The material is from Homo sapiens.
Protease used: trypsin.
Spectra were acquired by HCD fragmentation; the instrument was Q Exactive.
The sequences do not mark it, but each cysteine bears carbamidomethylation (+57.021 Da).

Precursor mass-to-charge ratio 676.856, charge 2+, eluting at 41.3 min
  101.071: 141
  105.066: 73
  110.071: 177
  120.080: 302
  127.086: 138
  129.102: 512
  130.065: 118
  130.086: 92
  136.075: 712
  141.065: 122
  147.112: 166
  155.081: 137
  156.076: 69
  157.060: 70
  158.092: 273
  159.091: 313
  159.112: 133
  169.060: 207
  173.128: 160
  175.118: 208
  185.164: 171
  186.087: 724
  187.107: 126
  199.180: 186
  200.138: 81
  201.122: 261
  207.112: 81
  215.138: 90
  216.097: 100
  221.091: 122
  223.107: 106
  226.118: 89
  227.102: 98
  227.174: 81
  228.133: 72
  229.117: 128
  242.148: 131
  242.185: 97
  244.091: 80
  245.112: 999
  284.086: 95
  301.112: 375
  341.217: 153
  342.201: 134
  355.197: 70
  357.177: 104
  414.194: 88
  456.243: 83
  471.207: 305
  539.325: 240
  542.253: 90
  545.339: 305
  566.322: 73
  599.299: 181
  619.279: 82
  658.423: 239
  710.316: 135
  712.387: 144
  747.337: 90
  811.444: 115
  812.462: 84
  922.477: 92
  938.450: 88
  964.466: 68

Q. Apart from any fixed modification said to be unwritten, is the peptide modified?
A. No, none to report.

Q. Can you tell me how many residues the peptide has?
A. Residue count: 12.

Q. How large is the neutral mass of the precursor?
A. Subtract 1.00728 from the m/z and multiply the result by 2: 1351.697 Da.

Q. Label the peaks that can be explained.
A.
* 245.11 = y_2 +PE
* 471.21 = y_4 +PE
* 599.30 = y_5 +K
* 712.39 = y_6 +L
* 811.44 = y_7 +V
* 186.09 = b_2 +NA
* 301.11 = b_3 +D
* 414.19 = b_4 +L
* 542.25 = b_5 +Q
* 227.10 = y_2-H2O
* 922.48 = y_8-NH3
* 169.06 = b_2-NH3
* 284.09 = b_3-NH3
* 158.09 = a_2
* 341.22 = internal-LQV
* 355.20 = internal-KPE
* 357.18 = internal-DLQ
* 456.24 = internal-DLQV
* 101.07 = immonium Q

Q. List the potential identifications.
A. NADLQVLKPEPE
Confidence in the match: firm, 99%

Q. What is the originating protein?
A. Polymeric immunoglobulin receptor (PIGR, P01833), residues 232 to 243.